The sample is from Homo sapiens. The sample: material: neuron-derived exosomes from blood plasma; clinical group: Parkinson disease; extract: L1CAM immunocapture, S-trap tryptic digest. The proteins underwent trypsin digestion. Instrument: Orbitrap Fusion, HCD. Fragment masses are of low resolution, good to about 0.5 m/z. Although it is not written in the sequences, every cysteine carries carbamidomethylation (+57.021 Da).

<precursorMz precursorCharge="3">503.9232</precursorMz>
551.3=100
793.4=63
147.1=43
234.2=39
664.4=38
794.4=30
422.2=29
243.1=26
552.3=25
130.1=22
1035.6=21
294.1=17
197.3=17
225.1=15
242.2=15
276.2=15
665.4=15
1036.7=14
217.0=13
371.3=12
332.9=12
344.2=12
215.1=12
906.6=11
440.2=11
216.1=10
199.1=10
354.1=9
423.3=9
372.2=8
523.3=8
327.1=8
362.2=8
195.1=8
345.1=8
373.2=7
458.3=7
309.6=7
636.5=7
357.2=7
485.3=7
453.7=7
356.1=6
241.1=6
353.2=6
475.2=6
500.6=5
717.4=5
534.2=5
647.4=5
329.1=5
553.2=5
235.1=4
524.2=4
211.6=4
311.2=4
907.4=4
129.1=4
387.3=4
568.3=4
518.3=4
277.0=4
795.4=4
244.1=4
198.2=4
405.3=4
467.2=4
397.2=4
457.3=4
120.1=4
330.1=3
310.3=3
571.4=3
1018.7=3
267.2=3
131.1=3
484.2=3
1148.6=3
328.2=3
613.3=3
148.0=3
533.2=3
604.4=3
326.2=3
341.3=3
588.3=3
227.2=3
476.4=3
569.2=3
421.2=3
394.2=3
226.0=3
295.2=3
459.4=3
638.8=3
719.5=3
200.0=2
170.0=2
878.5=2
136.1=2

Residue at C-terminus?
Glutamine [Q].

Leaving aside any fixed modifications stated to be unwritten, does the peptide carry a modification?
No modification to report.

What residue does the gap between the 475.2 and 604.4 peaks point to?
The distance between the peaks is 129.2, which fits the residue mass of glutamate (E), 129.0.

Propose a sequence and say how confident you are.
HGVQELEIELQSQ 99%

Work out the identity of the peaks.
y1+ 147.1, y2+ 234.2, y3+ 362.2, y4+ 475.2, y5+ 604.4, y6+ 717.4, b2+ 195.1, b3+ 294.1, b4+ 422.2, b5+ 551.3, b6+ 664.4, b6++ 332.9, b7+ 793.4, b7++ 397.2, b8+ 906.6, b8++ 453.7, b9+ 1035.6, b9++ 518.3, b10+ 1148.6, y1-H2O+ 129.1, y1-NH3+ 130.1, y2-NH3+ 217.0, y3-H2O+ 344.2, y4-NH3+ 458.3, a5+ 523.3, b3-H2O+ or b5++ 276.2, b4+ iso1 423.3, y4-NH3+ iso1 459.4, b5+ iso1 552.3, b6+ iso1 665.4, b7+ iso1 794.4, b8+ iso1 907.4, b9+ iso1 1036.7

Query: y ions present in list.
y1, y2, y3, y4, y5 and y6.

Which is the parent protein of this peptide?
Keratin, type I cytoskeletal 9 (KRT9, P35527), residues 375 to 387.

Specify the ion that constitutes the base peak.
Assignment for m/z 551.3: b5+, i.e. the first 5 residues (HGVQE), charge 1+.

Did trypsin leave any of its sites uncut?
No missed cleavages.